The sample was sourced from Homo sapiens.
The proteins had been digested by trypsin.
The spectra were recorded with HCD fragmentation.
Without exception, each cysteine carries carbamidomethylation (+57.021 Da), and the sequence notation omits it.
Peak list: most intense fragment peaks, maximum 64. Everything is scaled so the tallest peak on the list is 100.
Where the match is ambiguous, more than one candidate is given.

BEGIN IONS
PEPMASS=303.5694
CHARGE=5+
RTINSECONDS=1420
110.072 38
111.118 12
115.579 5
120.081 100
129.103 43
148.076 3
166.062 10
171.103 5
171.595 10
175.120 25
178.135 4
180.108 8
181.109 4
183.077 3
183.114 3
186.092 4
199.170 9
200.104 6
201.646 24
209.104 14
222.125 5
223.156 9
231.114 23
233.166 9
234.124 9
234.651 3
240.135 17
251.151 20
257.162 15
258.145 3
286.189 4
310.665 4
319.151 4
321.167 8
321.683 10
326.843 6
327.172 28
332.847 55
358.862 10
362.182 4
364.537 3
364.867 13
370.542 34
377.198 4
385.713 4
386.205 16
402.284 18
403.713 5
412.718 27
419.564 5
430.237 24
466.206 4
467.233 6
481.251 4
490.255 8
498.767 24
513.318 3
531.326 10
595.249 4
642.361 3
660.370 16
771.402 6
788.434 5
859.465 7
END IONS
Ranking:
- KEFLHAQEEVKR (0.99)
Modifications: none
Molecular formula: C67H108N20O20
Calculated mass: 1512.8049 Da
Precursor mass error: +3.8 ppm
Species: Homo sapiens
Residues the ladder does not order: K1-E2, V10-K11
Assigned peaks: imm(H) (110.072), imm(F) (120.081), y1 (175.120), HA-CO internal (181.109), AQ internal (200.104), y3^2+ (201.646), HA internal (209.104), LH-CO internal (223.156), b2-H2O (240.135), LH internal (251.151), y4-H2O^2+ (257.162), b2 (258.145), y2-NH3 (286.189), y5-H2O^2+ (321.683), y8^3+ (332.847), y9^3+ (370.542), y6-H2O^2+ (385.713), y6-NH3^2+ (386.205), y3 (402.284), y10^3+ (419.564), y7^2+ (430.237), HAQE internal (466.206), y8-NH3^2+ (490.255), y8^2+ (498.767), y4-H2O (513.318), y4 (531.326), y5-H2O (642.361), y5 (660.370), y6-NH3 (771.402), y6 (788.434), y7 (859.465)